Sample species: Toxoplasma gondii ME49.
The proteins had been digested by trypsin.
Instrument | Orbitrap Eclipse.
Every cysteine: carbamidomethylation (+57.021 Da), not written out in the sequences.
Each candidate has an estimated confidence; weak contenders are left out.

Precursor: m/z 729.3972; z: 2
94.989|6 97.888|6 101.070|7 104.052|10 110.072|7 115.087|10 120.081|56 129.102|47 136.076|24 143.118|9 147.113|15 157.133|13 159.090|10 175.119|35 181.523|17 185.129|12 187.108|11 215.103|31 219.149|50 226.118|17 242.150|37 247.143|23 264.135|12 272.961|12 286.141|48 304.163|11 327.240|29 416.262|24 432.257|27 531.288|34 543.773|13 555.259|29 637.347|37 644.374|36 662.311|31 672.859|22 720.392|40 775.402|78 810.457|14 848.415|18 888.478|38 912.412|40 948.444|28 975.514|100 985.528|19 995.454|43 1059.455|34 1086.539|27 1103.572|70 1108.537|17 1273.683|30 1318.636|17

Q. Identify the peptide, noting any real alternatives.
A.
* LAGLQSLLDDKER - highly likely

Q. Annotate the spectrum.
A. imm Q = 101.070; a2 = 157.133; y1 = 175.119; b2 = 185.129; b3 = 242.150; y2 = 304.163; y3 = 432.257; y9-NH3 2+ = 543.773; y11 2+ = 637.347; y5 = 662.311; y12 2+ = 672.859; precursor-H2O 2+ = 720.392; y6 = 775.402; y7 = 888.478; y8 = 975.514; y9-NH3 = 1086.539; y9 = 1103.572; y11 = 1273.683

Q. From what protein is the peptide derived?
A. V-type proton ATPase subunit a (TGME49_232830, A0A125YQ93), residues 304 to 316.

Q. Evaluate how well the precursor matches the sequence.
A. The mass error is -6.0 ppm, as the calculated m/z is 729.4016.